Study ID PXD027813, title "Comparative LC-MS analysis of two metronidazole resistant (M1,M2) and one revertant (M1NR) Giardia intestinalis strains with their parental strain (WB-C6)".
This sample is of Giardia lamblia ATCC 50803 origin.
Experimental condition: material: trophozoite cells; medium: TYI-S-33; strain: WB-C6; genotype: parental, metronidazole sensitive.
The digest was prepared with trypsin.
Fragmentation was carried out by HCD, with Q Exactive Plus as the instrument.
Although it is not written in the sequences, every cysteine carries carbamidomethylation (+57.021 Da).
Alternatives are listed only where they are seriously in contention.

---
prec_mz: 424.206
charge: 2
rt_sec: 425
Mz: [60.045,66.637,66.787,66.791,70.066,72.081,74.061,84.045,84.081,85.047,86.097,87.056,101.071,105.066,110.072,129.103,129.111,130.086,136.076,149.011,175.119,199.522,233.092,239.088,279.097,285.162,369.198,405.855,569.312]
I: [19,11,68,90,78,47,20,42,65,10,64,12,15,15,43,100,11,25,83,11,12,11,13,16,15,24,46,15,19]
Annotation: -
Peptide: unknown
Measured neutral mass: 846.397 Da